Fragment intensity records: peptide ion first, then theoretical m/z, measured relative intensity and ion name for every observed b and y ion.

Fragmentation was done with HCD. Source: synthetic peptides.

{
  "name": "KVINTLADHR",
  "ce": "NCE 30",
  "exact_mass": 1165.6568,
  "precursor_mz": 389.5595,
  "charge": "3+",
  "Mz": [312.178, 498.242, 556.345, 175.119, 427.205, 611.326, 826.417, 249.625, 712.374, 341.255, 455.298, 156.593, 214.106, 413.712, 306.167, 669.429, 228.171, 356.690, 470.254, 519.788, 939.501, 278.676],
  "i": [100.00, 50.54, 18.99, 15.47, 11.52, 9.55, 6.97, 5.74, 5.16, 4.49, 4.24, 3.17, 2.49, 1.96, 1.75, 1.58, 1.56, 1.32, 1.32, 0.81, 0.41, 0.37],
  "ann": ["y(2)", "y(4)", "b(5)", "y(1)", "y(3)", "y(5)", "y(7)", "y(4)++", "y(6)", "b(3)", "b(4)", "y(2)++", "y(3)++", "y(7)++", "y(5)++", "b(6)", "b(2)", "y(6)++", "y(8)++", "y(9)++", "y(8)", "b(5)++"]
}

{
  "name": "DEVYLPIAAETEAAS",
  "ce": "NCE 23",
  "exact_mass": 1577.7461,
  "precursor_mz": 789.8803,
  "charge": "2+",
  "Mz": [620.293, 344.145, 959.468, 507.209, 245.077, 177.087, 1072.552, 901.467, 749.331, 678.294, 972.504, 607.257, 830.429, 478.214, 248.124, 106.050, 1235.615, 1101.546],
  "i": [100.00, 91.60, 88.28, 80.08, 59.52, 17.83, 17.76, 14.84, 14.42, 12.61, 12.40, 11.11, 10.65, 10.64, 7.15, 6.46, 6.14, 5.95],
  "ann": ["b(5)", "b(3)", "y(10)", "b(4)", "b(2)", "y(2)", "y(11)", "b(8)", "y(8)", "y(7)", "b(9)", "y(6)", "b(7)", "y(5)", "y(3)", "y(1)", "y(12)", "b(10)"]
}

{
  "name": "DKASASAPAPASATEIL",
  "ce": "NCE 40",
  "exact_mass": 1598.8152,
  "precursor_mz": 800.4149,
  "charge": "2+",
  "Mz": [799.394, 631.305, 245.186, 473.235, 315.166, 448.727, 560.267, 244.129, 402.198, 967.484, 132.102, 484.246, 728.357, 400.201, 364.682, 1054.516, 527.762, 896.447, 801.435, 1125.553, 1355.644],
  "i": [100.00, 57.67, 40.06, 29.96, 28.93, 22.96, 21.61, 19.01, 18.74, 18.18, 16.81, 15.16, 13.95, 12.19, 11.58, 5.28, 4.17, 2.73, 2.67, 2.57, 2.41],
  "ann": ["b(9)", "b(7)", "y(2)", "b(5)", "b(3)", "b(10)++", "b(6)", "b(2)", "b(4)", "b(11)", "y(1)", "b(11)++", "b(8)", "b(9)++", "b(8)++", "b(12)", "b(12)++", "b(10)", "y(8)", "b(13)", "b(15)"]
}

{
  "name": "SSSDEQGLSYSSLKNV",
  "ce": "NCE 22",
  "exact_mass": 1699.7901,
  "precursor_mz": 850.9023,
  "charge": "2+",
  "Mz": [897.468, 792.363, 360.224, 1067.573, 647.372, 232.129, 804.337, 763.870, 810.436, 634.231, 560.340, 506.173, 1195.632, 1341.580, 1469.675, 891.369, 473.308, 377.130, 1054.432, 1141.464, 1010.552, 691.253, 735.341, 807.386, 720.354, 175.071, 1228.496, 662.841, 1439.701, 598.320, 1526.733, 262.103, 118.086],
  "i": [100.00, 65.48, 64.75, 63.13, 58.54, 56.54, 55.62, 39.45, 38.89, 35.84, 35.01, 23.65, 22.96, 22.89, 22.84, 20.08, 16.85, 16.22, 16.22, 15.69, 11.36, 9.81, 7.68, 6.57, 6.06, 5.68, 5.59, 4.69, 4.54, 2.89, 1.40, 1.15, 0.62],
  "ann": ["y(8)", "b(15)++", "y(3)", "y(10)", "y(6)", "y(2)", "b(8)", "y(14)++", "y(7)", "b(6)", "y(5)", "b(5)", "y(11)", "b(13)", "b(14)", "b(9)", "y(4)", "b(4)", "b(10)", "b(11)", "y(9)", "b(7)", "b(14)++", "y(15)++", "y(13)++", "b(2)", "b(12)", "y(12)++", "y(13)", "y(11)++", "y(14)", "b(3)", "y(1)"]
}

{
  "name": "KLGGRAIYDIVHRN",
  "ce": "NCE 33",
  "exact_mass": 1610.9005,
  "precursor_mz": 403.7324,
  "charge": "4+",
  "Mz": [426.221, 525.289, 487.775, 213.614, 263.148, 289.162, 495.276, 685.868, 457.581, 319.690, 638.373, 753.400, 974.542, 348.729, 430.261, 628.847, 458.735, 377.204, 242.186, 544.317, 419.567, 133.061, 916.464, 657.357, 550.796, 292.187, 662.380, 696.452, 356.229, 515.277, 256.669],
  "i": [100.00, 46.04, 35.74, 28.98, 16.22, 14.43, 14.01, 14.01, 12.45, 10.30, 7.46, 6.22, 5.16, 5.12, 4.75, 3.96, 3.25, 2.89, 2.34, 2.33, 2.10, 1.66, 1.56, 1.45, 0.74, 0.52, 0.51, 0.48, 0.40, 0.37, 0.35],
  "ann": ["y(3)", "y(4)", "b(9)++", "y(3)++", "y(4)++", "y(2)", "y(13)+++", "y(12)++", "y(12)+++", "y(5)++", "y(5)", "y(6)", "b(9)", "b(7)++", "b(8)++", "y(10)++", "y(7)++", "y(6)++", "b(2)", "b(10)++", "y(10)+++", "y(1)", "y(7)", "y(11)++", "y(9)++", "b(6)++", "b(12)++", "b(7)", "b(4)", "y(8)++", "b(5)++"]
}

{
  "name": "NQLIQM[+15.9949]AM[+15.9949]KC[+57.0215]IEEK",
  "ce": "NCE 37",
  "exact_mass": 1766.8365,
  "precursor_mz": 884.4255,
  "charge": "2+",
  "Mz": [243.109, 356.193, 678.313, 147.113, 806.408, 276.155, 518.282, 405.198, 469.277, 1024.480],
  "i": [100.00, 57.71, 11.16, 8.95, 7.24, 6.65, 6.18, 5.92, 3.85, 3.29],
  "ann": ["b(2)", "b(3)", "y(5)", "y(1)", "y(6)", "y(2)", "y(4)", "y(3)", "b(4)", "y(8)"]
}

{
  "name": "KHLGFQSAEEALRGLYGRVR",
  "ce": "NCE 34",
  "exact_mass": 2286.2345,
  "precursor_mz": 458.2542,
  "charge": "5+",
  "Mz": [526.290, 497.279, 473.600, 430.586, 387.572, 709.897, 175.119, 645.375, 266.161, 580.854, 436.267, 583.335, 379.245, 410.743, 745.415, 292.171, 545.336, 356.200, 788.931, 650.373, 487.310, 711.394, 325.690, 568.976, 274.187, 488.794, 326.198, 363.893, 244.159, 820.479, 218.637, 399.716, 195.117, 382.232, 617.999, 674.701],
  "i": [100.00, 55.27, 44.85, 26.90, 16.08, 12.90, 11.76, 11.46, 9.83, 9.52, 8.22, 7.25, 6.34, 5.86, 5.13, 4.17, 3.44, 2.65, 2.56, 2.37, 2.18, 2.14, 2.13, 2.06, 1.81, 1.57, 1.36, 1.20, 1.17, 1.16, 1.16, 1.16, 1.09, 0.73, 0.66, 0.57],
  "ann": ["y(14)+++", "y(13)+++", "y(12)+++", "y(11)+++", "y(10)+++", "y(12)++", "y(1)", "y(11)++", "b(2)", "y(10)++", "b(4)", "b(5)", "b(3)", "y(7)++", "y(13)++", "b(5)++", "y(9)++", "b(6)++", "y(14)++", "y(5)", "y(4)", "b(6)", "y(5)++", "y(15)+++", "y(2)", "y(8)++", "y(8)+++", "y(9)+++", "y(4)++", "y(7)", "b(4)++", "b(7)++", "b(5)+++", "y(6)++", "y(16)+++", "y(18)+++"]
}

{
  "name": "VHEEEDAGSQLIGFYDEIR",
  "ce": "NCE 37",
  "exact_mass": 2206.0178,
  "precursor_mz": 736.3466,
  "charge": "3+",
  "Mz": [899.426, 1012.510, 867.348, 739.289, 288.203, 1082.438, 417.246, 175.119, 810.326, 695.336, 842.404, 237.135, 1125.594, 954.380, 366.177, 624.262, 495.220, 532.273, 405.667, 1195.523, 477.694, 434.178, 370.148],
  "i": [100.00, 38.40, 23.45, 21.36, 21.06, 20.15, 18.21, 18.14, 17.38, 17.31, 16.76, 16.03, 9.44, 9.12, 9.11, 7.67, 7.67, 7.38, 6.92, 6.76, 6.73, 5.76, 2.80],
  "ann": ["y(7)", "y(8)", "b(8)", "b(6)", "y(2)", "b(10)", "y(3)", "y(1)", "b(7)", "y(5)", "y(6)", "b(2)", "y(9)", "b(9)", "b(3)", "b(5)", "b(4)", "y(4)", "b(7)++", "b(11)", "b(9)++", "b(8)++", "b(6)++"]
}

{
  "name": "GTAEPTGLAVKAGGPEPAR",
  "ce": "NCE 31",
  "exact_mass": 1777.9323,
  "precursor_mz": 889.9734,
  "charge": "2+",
  "Mz": [710.899, 1420.791, 1052.585, 882.479, 754.384, 981.548, 683.347, 1222.690, 343.209, 775.420, 810.939, 1165.669, 1323.738, 359.156, 569.304, 611.849, 727.362, 1096.600, 626.326, 230.114, 175.119, 897.468, 662.373, 861.463, 1436.738, 798.399, 614.278, 526.796, 159.076, 1620.870, 1549.833, 441.743, 1153.621],
  "i": [100.00, 51.61, 27.08, 26.95, 23.74, 21.00, 15.32, 12.93, 11.27, 7.89, 7.87, 7.13, 7.01, 5.30, 5.26, 5.05, 4.78, 4.42, 4.40, 4.21, 4.00, 3.29, 2.90, 2.89, 2.56, 2.46, 1.82, 1.42, 1.40, 1.31, 1.30, 1.23, 1.17],
  "ann": ["y(15)++", "y(15)", "y(11)", "y(9)", "y(8)", "y(10)", "y(7)", "y(13)", "y(3)", "y(16)++", "y(17)++", "y(12)", "y(14)", "b(4)", "y(5)", "y(13)++", "b(8)", "b(12)", "y(6)", "b(3)", "y(1)", "b(10)", "y(14)++", "y(18)++", "b(16)", "b(9)", "b(7)", "y(11)++", "b(2)", "y(17)", "y(16)", "y(9)++", "b(13)"]
}

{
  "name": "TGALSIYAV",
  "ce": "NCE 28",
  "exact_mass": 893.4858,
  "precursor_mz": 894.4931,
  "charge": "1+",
  "Mz": [430.230, 230.114, 343.198, 543.314, 706.377, 352.187, 777.414, 465.271, 159.076, 189.123, 552.303, 665.387, 118.086],
  "i": [100.00, 84.81, 70.61, 52.78, 31.03, 28.88, 20.87, 9.92, 7.21, 6.81, 6.19, 2.77, 0.47],
  "ann": ["b(5)", "b(3)", "b(4)", "b(6)", "b(7)", "y(3)", "b(8)", "y(4)", "b(2)", "y(2)", "y(5)", "y(6)", "y(1)"]
}

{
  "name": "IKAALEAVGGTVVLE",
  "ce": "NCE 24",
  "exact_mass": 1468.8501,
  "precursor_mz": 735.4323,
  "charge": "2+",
  "Mz": [1209.720, 261.145, 605.364, 1110.652, 555.830, 796.493, 661.906, 626.387, 674.372, 1011.583, 360.213, 697.424, 148.060, 506.295, 773.440, 384.261, 853.514, 1322.804, 910.536, 497.345, 844.477, 242.186, 973.520, 459.281, 1228.678],
  "i": [100.00, 79.64, 54.39, 47.58, 43.55, 34.89, 20.90, 17.14, 15.56, 15.37, 15.08, 13.29, 10.24, 9.54, 6.68, 6.55, 6.15, 5.69, 4.89, 4.77, 4.67, 4.47, 1.60, 1.21, 1.02],
  "ann": ["b(13)", "y(2)", "b(13)++", "b(12)", "b(12)++", "b(8)", "b(14)++", "b(6)", "y(7)", "b(11)", "y(3)", "b(7)", "y(1)", "b(11)++", "y(8)", "b(4)", "b(9)", "b(14)", "b(10)", "b(5)", "y(9)", "b(2)", "y(10)", "y(4)", "y(13)"]
}

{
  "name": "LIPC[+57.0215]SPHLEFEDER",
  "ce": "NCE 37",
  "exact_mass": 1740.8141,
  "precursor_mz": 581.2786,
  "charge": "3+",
  "Mz": [304.162, 937.426, 824.342, 1171.538, 695.299, 537.746, 175.119, 1074.485, 1258.570, 586.273, 758.330, 709.804, 227.175, 419.188, 548.231, 629.789, 1418.600],
  "i": [100.00, 50.15, 48.49, 36.55, 33.84, 32.86, 23.11, 19.40, 17.69, 16.82, 14.97, 13.31, 12.26, 8.26, 7.38, 7.27, 3.10],
  "ann": ["y(2)", "y(7)", "y(6)", "y(9)", "y(5)", "y(8)++", "y(1)", "y(8)", "y(10)", "y(9)++", "y(12)++", "y(11)++", "b(2)", "y(3)", "y(4)", "y(10)++", "y(11)"]
}

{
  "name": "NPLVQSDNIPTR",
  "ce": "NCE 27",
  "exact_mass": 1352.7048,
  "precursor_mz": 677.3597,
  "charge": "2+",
  "Mz": [930.464, 1029.532, 325.187, 802.405, 373.219, 620.338, 212.103, 424.255, 1142.616, 600.346, 715.373, 981.500, 552.314, 486.303, 465.736, 639.346, 515.270, 175.119, 868.416, 754.373, 276.167, 571.812],
  "i": [100.00, 68.80, 53.76, 44.04, 40.21, 32.47, 21.15, 20.87, 14.72, 12.27, 9.61, 6.42, 4.56, 3.48, 2.63, 2.15, 2.15, 2.14, 1.94, 1.51, 1.40, 1.31],
  "ann": ["y(8)", "y(9)", "b(3)", "y(7)", "y(3)", "y(11)++", "b(2)", "b(4)", "y(10)", "y(5)", "y(6)", "b(9)", "b(5)", "y(4)", "y(8)++", "b(6)", "y(9)++", "y(1)", "b(8)", "b(7)", "y(2)", "y(10)++"]
}

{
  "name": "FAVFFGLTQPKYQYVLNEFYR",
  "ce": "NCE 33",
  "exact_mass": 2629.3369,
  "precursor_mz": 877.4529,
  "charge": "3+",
  "Mz": [219.113, 318.181, 810.414, 1619.822, 1010.020, 1083.555, 841.420, 1157.089, 1394.674, 1103.552, 728.336, 940.489, 1231.611, 485.251, 465.250, 924.968, 175.119, 1206.623, 614.293, 338.182, 761.888, 981.510, 1522.769, 1011.530, 1747.880, 1242.141, 874.444, 782.424, 612.318, 669.340, 1848.928],
  "i": [100.00, 50.24, 34.16, 31.30, 25.07, 24.24, 24.17, 23.38, 20.31, 18.49, 18.25, 16.78, 15.30, 10.80, 10.69, 8.89, 8.01, 7.04, 5.60, 4.60, 4.06, 4.02, 3.81, 3.65, 2.08, 1.88, 1.75, 1.42, 1.22, 1.21, 1.03],
  "ann": ["b(2)", "b(3)", "y(12)++", "y(12)", "y(16)++", "y(17)++", "y(6)", "y(18)++", "y(10)", "y(8)", "y(5)", "y(7)", "y(9)", "y(3)", "b(4)", "y(14)++", "y(1)", "y(19)++", "y(4)", "y(2)", "y(11)++", "y(15)++", "y(11)", "b(9)", "y(13)", "y(20)++", "y(13)++", "b(7)", "b(5)", "b(6)", "y(14)"]
}